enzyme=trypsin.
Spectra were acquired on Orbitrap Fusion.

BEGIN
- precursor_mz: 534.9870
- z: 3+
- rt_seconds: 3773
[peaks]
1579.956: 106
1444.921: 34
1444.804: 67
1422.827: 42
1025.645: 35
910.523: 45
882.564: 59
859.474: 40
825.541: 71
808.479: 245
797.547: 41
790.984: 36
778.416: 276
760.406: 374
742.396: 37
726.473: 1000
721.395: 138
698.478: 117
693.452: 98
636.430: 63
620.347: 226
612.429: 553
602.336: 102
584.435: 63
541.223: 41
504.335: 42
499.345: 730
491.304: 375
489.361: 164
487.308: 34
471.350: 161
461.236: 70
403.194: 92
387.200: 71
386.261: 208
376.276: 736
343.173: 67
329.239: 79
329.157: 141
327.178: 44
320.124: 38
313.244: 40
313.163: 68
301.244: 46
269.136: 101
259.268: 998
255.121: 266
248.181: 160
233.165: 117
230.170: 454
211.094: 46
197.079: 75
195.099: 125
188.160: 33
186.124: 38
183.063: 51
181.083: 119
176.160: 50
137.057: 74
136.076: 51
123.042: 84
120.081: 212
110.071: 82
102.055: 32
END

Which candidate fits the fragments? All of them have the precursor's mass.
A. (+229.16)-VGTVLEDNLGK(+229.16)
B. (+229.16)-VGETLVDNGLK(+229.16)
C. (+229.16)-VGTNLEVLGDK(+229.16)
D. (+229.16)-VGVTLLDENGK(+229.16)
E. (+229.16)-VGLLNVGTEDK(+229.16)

E. Totals of matched b and y ions: 4 for A, 4 for B, 5 for C, 3 for D and 12 for E.

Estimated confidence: 99%
Peak labels: y1 +K(+229.16) 376.28, y2 +D 491.30, y3 +E 620.35, y4 +T 721.40, y5 +G 778.42, b1 +(+229.16)-V 329.24, b2 +G 386.26, b3 +L 499.35, b4 +L 612.43, b5 +N 726.47, b6 +V 825.54, b7 +G 882.56, y3-H2O 602.34, y5-H2O 760.41, y6-H2O 859.47, a1 301.24, a3 471.35, a4 584.44, a5 698.48, a6 797.55, imm E 102.06, tag ion 230.17